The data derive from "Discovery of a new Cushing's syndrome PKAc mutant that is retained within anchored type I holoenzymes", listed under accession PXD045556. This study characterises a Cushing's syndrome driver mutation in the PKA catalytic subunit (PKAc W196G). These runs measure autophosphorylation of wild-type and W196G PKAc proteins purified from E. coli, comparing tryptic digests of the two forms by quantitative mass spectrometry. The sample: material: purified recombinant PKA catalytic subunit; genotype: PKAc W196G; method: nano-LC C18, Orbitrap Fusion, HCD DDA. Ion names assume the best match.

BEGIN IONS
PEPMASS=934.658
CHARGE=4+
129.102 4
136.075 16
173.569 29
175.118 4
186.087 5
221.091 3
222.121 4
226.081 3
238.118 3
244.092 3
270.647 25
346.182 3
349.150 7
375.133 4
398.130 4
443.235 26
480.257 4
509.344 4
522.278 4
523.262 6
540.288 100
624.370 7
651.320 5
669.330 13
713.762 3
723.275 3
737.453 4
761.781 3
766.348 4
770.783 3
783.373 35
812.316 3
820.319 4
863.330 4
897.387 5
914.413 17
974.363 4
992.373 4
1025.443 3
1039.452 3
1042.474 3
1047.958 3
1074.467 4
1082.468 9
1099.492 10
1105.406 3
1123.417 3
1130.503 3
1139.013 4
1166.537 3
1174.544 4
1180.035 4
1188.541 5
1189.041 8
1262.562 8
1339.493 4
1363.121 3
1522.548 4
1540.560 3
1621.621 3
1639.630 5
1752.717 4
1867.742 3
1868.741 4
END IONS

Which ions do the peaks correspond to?
136.075 -> immonium Y, 175.118 -> y_1, 186.087 -> internal GQ, 221.091 -> internal YG, 222.121 -> y_4^2, 226.081 -> internal NE-H2O, 244.092 -> internal NE, 270.647 -> y_5^2, 346.182 -> y_3, 349.150 -> internal YGQ, 375.133 -> internal MNE, 398.130 -> b_4-H2O, 443.235 -> y_4, 523.262 -> y_5-NH3, 540.288 -> y_5, 651.320 -> y_6-H2O, 669.330 -> y_6, 713.762 -> b_12^2, 761.781 -> b_13-H2O^2, 766.348 -> y_7-NH3, 770.783 -> b_13^2, 783.373 -> y_7, 820.319 -> b_14^2, 863.330 -> b_7, 897.387 -> y_8-NH3, 914.413 -> y_8, 974.363 -> b_8-H2O, 992.373 -> b_8, 1025.443 -> y_9-NH3, 1039.452 -> b_18-NH3^2, 1042.474 -> y_9, 1047.958 -> b_18^2, 1082.468 -> y_10-NH3, 1099.492 -> y_10, 1105.406 -> b_9-H2O, 1123.417 -> b_9, 1139.013 -> b_20-H3PO4^2, 1188.541 -> b_21-H3PO4^2, 1189.041 -> b_21-H3PO4^2 iso1, 1262.562 -> y_11, 1339.493 -> b_11, 1522.548 -> b_13-H2O, 1540.560 -> b_13, 1621.621 -> b_14-H2O, 1639.630 -> b_14, 1752.717 -> b_15, 1867.742 -> b_16, 1868.741 -> b_16 iso1

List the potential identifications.
1) EGNDFYHEMTDSNVIDKVS[Phospho]LVYGQMNEPPGNR, 98%

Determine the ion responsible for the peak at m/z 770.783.
Peak m/z 770.783 -> b_13^2: the first 13 residues (EGNDFYHEMTDSN), charge 2+.

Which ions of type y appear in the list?
y1, y3, y4, y5, y6, y7, y8, y9, y10 and y11.